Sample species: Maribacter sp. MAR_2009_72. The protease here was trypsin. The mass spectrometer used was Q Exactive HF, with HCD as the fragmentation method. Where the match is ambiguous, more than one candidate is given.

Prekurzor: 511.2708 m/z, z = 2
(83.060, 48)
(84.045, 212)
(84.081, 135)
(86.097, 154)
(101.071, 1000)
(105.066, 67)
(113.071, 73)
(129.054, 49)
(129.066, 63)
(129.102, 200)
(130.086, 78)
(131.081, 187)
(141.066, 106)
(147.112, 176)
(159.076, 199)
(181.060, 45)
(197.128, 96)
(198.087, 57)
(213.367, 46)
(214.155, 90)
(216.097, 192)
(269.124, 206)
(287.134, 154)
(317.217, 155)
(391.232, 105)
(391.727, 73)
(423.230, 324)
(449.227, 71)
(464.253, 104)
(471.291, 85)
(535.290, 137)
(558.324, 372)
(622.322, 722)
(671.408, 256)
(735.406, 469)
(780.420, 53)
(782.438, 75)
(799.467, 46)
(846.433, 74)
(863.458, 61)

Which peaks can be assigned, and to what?
84.045: imm Q-NH3
84.081: imm K-NH3
86.097: imm L/I
101.071: imm Q
129.102: y1-H2O
130.086: y1-NH3
131.081: a2
141.066: b2-H2O
147.112: y1
159.076: b2
198.087: int(SQ-H2O)
216.097: int(SQ)
269.124: b3-H2O
287.134: b3
317.217: y3
423.230: y8-H2O++
464.253: y4
471.291: y5-CH4SO
535.290: y5
558.324: y6-CH4SO
622.322: y6
671.408: y7-CH4SO
735.406: y7
799.467: y8-CH4SO
846.433: y8-NH3
863.458: y8

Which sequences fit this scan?
ASQLSAM(ox)GLK
Posterior probability: 0.99

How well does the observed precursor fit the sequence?
The error is -0.3 ppm relative to the theoretical m/z of 511.2710.

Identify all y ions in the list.
y1, y3, y4, y5, y6, y7 and y8.